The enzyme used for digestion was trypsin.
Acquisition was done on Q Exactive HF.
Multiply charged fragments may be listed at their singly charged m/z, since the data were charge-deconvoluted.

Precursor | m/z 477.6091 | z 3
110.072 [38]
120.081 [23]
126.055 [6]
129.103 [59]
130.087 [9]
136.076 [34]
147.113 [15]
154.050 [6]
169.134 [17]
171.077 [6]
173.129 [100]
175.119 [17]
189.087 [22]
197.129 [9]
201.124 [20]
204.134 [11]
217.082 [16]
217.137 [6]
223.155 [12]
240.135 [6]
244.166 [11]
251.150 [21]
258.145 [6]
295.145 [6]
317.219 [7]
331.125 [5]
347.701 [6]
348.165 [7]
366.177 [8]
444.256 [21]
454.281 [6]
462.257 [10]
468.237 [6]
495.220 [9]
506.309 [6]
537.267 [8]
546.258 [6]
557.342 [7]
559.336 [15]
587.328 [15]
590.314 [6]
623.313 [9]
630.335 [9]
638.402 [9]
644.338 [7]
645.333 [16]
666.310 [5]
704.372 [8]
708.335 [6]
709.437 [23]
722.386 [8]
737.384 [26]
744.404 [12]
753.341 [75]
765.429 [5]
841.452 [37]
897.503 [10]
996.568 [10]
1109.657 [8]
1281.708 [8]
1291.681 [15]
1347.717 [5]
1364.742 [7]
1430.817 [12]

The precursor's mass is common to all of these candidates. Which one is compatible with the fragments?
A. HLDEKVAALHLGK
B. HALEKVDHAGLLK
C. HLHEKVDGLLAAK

Option A, HLDEKVAALHLGK. The counts of b and y ions that match are 11 for A, 2 for B and 3 for C.

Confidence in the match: 99%
Marked peaks: 110.072 (H immonium); 129.103 (y1-H2O); 130.087 (y1-NH3); 147.113 (y1); 204.134 (y2); 223.155 (a2); 251.150 (b2); 317.219 (y3); 348.165 (b3-H2O); 366.177 (b3); 454.281 (y4); 495.220 (b4); 623.313 (b5); 638.402 (y6); 704.372 (b6-H2O); 709.437 (y7); 722.386 (b6); 1430.817 (precursor)